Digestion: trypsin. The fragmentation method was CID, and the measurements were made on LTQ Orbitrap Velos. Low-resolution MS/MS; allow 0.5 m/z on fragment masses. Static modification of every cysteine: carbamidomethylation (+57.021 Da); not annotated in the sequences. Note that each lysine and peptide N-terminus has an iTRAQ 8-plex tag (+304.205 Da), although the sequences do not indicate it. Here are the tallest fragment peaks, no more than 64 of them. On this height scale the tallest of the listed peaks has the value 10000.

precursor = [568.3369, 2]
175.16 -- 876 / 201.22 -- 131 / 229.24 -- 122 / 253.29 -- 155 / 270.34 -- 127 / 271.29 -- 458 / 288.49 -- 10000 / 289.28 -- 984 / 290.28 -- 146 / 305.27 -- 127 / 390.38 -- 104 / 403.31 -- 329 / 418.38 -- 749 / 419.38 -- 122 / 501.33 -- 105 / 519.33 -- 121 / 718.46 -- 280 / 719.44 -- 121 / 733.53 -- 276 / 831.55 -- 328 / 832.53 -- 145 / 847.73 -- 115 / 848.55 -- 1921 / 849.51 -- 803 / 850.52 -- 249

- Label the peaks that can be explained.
  288.49  y2
848.55  b5
175.16  y1
849.51  b5 M+1
418.38  b1
271.29  y2-NH3
403.31  y3
831.55  b5-NH3
718.46  y6
733.53  b4
832.53  b5-NH3 M+1
419.38  b1 M+1
719.44  y6 M+1
390.38  a1

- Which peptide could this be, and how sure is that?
  LTVDDIR
Conf.: 98%
Competing matches: none in contention

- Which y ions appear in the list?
  y1, y2, y3 and y6.

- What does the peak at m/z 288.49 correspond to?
  That's y2 at m/z 288.49, in other words the last 2 residues (IR), charge 1+.

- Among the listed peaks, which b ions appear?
  b1, b4 and b5.